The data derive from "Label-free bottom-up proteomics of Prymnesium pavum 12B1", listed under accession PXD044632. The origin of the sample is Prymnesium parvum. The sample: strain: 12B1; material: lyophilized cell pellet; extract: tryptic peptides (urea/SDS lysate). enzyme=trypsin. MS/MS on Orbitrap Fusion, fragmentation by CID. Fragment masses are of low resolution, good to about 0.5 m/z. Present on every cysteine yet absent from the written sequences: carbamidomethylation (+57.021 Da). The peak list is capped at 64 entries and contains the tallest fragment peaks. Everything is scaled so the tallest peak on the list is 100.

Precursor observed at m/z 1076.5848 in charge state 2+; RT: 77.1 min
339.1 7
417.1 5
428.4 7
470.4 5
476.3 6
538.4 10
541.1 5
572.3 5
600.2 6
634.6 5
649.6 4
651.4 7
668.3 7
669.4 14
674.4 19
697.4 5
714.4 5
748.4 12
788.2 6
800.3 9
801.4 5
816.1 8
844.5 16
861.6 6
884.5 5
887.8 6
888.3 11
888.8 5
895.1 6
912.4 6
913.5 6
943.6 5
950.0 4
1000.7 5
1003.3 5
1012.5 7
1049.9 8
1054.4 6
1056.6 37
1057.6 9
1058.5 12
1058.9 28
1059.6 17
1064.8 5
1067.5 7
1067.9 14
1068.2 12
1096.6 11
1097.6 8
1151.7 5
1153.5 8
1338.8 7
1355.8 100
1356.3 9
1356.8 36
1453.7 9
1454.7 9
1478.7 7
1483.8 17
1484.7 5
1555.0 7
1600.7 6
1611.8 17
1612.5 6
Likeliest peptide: ALEQVGAKPSDLVGIGVTNQR, 0.90
Molecular formula: C92H158N28O31
Theoretical neutral mass: 2151.1648 Da
Share of listed intensity explained: 44%
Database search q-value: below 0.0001
Species: Prymnesium parvum
Order not shown by the fragments: A1-V5, P9-D11, G14-I15, G16-T18, N19-R21
Fragment ions:
- y(3), 417.1
- b(7)-H2O, 651.4
- b(7), 669.4
- y(6), 674.4
- y(8), 844.5
- y(9), 943.6
- y(10), 1056.6
- y(10) isotope, 1057.6
- parent-H2O++, 1067.9
- b(11), 1096.6
- b(11) isotope, 1097.6
- y(13)-NH3, 1338.8
- y(13), 1355.8
- y(14), 1483.8
- y(14) isotope, 1484.7
- y(15), 1555.0
- y(16), 1611.8